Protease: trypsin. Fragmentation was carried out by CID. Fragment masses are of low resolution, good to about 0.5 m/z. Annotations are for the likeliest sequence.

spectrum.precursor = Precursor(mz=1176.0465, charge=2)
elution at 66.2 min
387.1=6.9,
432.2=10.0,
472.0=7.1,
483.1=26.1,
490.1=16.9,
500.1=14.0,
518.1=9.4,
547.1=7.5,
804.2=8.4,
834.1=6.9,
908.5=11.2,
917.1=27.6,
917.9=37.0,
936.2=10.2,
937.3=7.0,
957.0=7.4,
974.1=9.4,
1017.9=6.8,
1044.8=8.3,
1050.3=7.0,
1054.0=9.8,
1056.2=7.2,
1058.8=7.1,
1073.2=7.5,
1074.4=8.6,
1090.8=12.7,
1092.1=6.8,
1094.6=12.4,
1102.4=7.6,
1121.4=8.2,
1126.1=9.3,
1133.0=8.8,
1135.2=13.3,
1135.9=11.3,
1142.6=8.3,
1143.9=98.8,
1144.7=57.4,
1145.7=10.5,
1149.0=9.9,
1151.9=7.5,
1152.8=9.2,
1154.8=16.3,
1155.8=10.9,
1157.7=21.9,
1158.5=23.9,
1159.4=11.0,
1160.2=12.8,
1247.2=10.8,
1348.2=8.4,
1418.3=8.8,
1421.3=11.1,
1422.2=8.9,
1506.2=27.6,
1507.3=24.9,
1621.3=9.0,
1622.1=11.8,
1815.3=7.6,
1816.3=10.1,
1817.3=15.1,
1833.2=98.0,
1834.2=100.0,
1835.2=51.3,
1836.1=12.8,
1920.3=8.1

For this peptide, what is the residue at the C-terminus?
Lysine, K.

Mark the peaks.
y16++ 917.9
y17++ 974.1
y18++ 1017.9
y9-NH3 1143.9
y9-NH3 M+1 1144.7
y14 1622.1
b18 1920.3

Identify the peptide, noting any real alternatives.
GLM[Oxidation]SIPDDGTTSSHFIEDWVK
How sure: 99%